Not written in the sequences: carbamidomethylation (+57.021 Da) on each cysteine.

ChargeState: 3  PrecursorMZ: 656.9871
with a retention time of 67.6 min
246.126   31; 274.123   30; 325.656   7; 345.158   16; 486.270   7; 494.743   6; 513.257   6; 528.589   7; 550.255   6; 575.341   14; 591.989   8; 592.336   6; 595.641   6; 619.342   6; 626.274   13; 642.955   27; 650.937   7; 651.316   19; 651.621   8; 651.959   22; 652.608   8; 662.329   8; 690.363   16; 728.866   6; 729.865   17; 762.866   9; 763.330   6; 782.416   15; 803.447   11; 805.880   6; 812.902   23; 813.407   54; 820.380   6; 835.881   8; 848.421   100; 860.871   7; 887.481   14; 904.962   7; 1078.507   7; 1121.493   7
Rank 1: CIAPAHLQDCIDELVSK
Confidence in the match: 0.99
Competing matches: nothing close
Molecular formula: C83H137N23O28S2
Calculated monoisotopic mass: 1967.9445 Da
Precursor error: -2.5 ppm
Explained intensity: 51%
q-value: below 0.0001
Neutral mass: 1967.939 Da
Fragment matches:
y15 2+	848.421
a2	246.126
b2	274.123
y14 2+	812.902
parent-NH3 3+	651.316
b3	345.158
y6	690.363
y5	575.341
y7	803.447
y16 2+	904.962
b6 2+	325.656
y9	1078.507
y12 2+	728.866
b9-H2O 2+	494.743
b5	513.257

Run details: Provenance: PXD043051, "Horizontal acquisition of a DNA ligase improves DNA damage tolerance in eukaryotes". Sampled organism(s): Adineta vaga. Recorded for this sample: material: whole animal soluble protein extract. Digest: trypsin. Instrument: timsTOF Pro.